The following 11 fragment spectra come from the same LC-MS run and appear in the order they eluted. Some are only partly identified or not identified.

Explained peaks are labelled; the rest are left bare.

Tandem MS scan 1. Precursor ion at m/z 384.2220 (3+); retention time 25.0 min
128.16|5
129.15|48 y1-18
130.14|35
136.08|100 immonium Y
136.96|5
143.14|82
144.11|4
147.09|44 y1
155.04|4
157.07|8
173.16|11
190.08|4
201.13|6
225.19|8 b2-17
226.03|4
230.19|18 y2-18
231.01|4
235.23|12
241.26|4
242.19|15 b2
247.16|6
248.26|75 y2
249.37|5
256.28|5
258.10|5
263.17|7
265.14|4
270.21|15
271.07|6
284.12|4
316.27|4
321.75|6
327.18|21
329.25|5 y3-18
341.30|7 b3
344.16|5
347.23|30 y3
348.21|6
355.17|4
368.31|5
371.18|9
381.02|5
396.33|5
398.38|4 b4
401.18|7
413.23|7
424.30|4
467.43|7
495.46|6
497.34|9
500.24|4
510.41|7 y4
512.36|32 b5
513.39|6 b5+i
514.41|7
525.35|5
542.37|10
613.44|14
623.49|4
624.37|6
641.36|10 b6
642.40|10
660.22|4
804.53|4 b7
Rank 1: VK(me)VGNEYVTK - 0.90
Elemental formula: C52H87N13O16; Error: +4.2 ppm

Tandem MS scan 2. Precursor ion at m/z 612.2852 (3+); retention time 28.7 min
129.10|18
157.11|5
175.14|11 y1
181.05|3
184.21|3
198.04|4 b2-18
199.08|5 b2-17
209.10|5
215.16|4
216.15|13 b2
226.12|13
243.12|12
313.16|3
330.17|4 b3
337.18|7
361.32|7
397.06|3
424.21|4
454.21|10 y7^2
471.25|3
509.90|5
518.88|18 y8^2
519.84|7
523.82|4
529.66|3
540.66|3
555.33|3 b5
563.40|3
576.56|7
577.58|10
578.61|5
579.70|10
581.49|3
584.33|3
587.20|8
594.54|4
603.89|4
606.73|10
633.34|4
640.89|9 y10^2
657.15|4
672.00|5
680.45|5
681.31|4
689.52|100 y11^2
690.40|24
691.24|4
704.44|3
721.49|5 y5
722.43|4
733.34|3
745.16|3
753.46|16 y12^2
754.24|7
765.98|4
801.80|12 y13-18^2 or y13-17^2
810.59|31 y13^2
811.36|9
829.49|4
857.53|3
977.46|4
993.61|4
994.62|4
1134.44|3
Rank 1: SQNKPEDEADEW(kyn)ARR - 0.75

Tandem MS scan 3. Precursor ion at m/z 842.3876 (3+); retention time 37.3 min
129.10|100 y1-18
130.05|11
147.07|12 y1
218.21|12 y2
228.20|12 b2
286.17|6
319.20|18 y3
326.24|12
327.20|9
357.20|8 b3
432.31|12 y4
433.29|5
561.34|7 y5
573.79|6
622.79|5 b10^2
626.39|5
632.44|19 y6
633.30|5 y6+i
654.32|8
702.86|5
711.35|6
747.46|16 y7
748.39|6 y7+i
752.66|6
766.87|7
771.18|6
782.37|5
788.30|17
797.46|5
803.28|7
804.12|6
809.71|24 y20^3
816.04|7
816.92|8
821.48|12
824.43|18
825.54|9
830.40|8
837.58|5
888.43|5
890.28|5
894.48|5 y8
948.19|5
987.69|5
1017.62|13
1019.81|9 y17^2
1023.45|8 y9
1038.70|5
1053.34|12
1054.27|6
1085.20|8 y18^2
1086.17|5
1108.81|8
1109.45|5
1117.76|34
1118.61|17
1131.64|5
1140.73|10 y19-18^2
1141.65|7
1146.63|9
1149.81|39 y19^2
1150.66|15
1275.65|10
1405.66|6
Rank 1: VKEMNERLEDEEEM(ox)N(deam)AELTAK - 0.95
Elemental formula: C102H169N27O43S2; Error: +4.0 ppm

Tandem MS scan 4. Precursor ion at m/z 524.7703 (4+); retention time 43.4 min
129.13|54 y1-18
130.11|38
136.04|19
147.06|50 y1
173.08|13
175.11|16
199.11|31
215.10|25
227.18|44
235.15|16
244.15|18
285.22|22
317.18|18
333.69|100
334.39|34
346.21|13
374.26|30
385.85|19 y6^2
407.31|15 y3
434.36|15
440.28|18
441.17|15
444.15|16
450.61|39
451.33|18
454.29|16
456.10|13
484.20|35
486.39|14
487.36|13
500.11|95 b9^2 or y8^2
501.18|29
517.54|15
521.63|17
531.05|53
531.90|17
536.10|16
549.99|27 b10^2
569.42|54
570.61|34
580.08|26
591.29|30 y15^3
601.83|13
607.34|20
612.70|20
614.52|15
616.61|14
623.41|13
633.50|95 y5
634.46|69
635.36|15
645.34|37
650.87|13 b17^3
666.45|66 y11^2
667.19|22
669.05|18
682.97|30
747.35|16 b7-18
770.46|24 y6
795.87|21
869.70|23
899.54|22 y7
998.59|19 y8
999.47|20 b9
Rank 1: VPEARPN(deam)SM(ox)VVEHPEFLK - 0.75; or VPEAR(cit)PNSM(ox)VVEHPEFLK - 0.10
The site of the modification is ambiguous.
Species: Homo sapiens

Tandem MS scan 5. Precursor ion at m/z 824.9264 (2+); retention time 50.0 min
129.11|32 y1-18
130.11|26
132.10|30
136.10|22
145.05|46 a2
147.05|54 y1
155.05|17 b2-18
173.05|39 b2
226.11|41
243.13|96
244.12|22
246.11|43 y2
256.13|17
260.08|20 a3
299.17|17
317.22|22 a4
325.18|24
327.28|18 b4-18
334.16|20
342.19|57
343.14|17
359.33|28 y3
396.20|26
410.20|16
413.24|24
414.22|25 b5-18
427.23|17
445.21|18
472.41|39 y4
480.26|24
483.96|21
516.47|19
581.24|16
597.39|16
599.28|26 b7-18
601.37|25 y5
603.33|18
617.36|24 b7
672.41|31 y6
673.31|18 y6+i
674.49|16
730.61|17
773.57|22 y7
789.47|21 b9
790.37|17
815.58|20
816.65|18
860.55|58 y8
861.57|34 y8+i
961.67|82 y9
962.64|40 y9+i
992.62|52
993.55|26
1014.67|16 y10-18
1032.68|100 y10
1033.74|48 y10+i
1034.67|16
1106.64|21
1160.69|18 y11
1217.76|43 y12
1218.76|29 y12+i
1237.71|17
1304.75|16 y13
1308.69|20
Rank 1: ATN(deam)GSGQATSTAELLVK - 0.98
Elemental formula: C68H117N19O28; Error: +4.1 ppm; Species: Homo sapiens

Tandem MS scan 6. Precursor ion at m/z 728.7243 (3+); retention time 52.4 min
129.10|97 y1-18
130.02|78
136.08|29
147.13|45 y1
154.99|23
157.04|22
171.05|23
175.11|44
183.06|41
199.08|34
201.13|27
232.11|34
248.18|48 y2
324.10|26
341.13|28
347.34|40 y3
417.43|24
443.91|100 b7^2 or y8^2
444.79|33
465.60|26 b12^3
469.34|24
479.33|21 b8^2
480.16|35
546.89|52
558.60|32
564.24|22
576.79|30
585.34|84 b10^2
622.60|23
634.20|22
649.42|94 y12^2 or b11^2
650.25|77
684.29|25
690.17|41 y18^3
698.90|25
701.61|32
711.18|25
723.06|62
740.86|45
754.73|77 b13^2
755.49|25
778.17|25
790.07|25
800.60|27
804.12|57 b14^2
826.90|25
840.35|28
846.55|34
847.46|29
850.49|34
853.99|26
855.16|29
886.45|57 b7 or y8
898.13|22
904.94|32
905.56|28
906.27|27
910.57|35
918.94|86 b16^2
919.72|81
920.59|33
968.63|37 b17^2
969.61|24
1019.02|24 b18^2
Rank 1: DRFRVPDAPDQPIVTEVTK as its M+1 isotope - 0.99
Elemental formula: C96H155N27O31; Species: Homo sapiens

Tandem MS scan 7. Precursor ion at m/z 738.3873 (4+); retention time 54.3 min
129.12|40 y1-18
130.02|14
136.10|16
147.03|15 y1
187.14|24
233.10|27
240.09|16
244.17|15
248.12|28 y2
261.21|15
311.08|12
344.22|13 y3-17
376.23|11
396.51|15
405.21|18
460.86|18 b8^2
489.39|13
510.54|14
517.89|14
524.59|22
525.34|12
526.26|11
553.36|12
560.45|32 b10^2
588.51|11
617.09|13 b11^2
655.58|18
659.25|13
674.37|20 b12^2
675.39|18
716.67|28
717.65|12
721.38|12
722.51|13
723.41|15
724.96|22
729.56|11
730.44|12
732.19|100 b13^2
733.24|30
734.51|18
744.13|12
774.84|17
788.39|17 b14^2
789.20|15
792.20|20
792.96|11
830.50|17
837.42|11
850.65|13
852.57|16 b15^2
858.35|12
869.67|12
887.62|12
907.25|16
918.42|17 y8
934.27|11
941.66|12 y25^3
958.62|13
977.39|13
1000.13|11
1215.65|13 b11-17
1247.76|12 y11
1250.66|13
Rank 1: KALQE(me)AHQQALDDLQAEEDKVNTLTK - 0.40; or K(me)ALQEAHQQALDDLQAEEDKVNTLTK - 0.30; or KALQEAHQQALD(me)DLQAEEDKVNTLTK - 0.10
The site of the modification is ambiguous.

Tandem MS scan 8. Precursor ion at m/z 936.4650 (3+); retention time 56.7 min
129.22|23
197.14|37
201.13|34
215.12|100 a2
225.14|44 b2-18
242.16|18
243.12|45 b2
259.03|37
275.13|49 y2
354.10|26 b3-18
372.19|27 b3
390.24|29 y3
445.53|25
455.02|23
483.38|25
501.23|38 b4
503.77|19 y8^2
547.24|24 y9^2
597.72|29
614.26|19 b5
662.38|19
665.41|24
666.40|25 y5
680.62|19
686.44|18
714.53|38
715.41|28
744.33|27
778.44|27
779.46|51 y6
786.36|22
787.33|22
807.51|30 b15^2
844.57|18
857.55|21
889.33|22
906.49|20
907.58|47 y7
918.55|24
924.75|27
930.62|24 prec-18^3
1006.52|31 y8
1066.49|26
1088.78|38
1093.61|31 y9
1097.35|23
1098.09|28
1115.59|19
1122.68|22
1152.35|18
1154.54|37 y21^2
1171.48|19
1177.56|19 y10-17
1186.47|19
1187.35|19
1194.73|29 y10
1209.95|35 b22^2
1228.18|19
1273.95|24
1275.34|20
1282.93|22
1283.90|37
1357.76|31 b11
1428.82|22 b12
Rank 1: ELEEISERLEEAGGATSVQIEM(ox)N(deam)KK - 0.95
Elemental formula: C116H195N31O47S; Error: +6.7 ppm

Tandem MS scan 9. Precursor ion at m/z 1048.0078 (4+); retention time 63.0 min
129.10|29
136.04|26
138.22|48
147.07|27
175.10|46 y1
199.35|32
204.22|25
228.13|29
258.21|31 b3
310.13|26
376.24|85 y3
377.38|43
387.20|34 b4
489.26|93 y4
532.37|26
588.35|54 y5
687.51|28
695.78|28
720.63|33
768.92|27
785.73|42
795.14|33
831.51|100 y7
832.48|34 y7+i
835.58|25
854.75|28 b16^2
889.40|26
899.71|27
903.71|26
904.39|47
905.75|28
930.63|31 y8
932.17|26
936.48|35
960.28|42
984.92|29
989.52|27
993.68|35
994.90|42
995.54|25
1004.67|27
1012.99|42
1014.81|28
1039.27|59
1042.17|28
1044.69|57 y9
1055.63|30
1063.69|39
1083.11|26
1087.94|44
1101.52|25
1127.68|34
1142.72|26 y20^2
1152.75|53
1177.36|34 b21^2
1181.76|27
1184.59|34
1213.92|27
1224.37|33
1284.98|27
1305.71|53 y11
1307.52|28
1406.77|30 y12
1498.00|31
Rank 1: AADEVAEGKLNDHFPLVVW(diox)QTGSGTQTNM(ox)NVNEVISNR - 0.75

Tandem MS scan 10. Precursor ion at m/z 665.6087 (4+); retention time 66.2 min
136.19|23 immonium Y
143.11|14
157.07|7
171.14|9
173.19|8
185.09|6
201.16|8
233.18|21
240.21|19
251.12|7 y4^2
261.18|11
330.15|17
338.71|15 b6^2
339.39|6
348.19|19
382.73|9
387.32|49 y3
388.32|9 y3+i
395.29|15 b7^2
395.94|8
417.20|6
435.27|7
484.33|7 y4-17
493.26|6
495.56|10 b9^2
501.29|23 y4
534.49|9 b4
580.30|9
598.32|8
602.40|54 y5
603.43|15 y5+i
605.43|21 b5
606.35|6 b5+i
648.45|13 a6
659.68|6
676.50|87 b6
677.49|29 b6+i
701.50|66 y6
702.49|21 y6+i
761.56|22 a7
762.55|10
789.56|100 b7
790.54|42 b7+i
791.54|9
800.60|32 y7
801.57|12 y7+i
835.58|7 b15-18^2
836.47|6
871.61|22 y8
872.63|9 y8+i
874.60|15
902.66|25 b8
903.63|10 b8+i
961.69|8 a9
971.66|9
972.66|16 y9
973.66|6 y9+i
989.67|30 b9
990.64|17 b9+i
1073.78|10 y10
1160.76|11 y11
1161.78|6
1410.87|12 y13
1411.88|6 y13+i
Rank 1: RYTIAALLSPYSYSTTAVVTNPK(me)E - 0.75; or RYTIAALLSPYSYSTTAVVTNPKE(me) - 0.15
The site of the modification is ambiguous.
Species: Homo sapiens

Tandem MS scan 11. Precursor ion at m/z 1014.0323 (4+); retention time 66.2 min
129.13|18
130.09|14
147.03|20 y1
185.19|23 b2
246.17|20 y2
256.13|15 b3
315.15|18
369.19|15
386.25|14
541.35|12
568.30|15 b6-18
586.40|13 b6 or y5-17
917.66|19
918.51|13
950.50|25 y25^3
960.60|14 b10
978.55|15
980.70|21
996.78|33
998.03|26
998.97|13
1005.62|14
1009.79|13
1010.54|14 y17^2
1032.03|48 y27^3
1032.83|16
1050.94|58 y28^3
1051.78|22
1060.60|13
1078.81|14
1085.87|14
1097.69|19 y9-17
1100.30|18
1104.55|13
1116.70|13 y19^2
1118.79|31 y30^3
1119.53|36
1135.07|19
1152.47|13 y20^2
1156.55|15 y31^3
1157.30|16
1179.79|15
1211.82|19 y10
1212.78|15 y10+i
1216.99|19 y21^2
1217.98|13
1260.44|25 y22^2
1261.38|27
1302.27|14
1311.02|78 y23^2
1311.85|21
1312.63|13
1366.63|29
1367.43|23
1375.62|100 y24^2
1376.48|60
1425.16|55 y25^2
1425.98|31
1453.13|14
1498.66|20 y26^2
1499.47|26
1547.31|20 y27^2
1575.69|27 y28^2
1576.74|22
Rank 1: IAAENSIGM(ox)GPFVETSEALVIREPITVPERPEDLEVK as its M+1 isotope - 0.90; or IAAENSIGMGP(ox)FVETSEALVIREPITVPERPEDLEVK as its M+1 isotope - 0.05
The site of the modification is ambiguous.
Elemental formula: C178H291N45O60S; Species: Homo sapiens

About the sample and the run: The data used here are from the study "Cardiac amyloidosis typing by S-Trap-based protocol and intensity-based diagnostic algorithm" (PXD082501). The analysed material came from Homo sapiens. Conditions of this sample: material: endomyocardial biopsy, amyloid-rich microdissected area; clinical group: cardiac amyloidosis; extract: S-Trap tryptic digest. The sample was digested using trypsin. Setup: Orbitrap Fusion, HCD. Fragment m/z values are accurate only to about 0.5.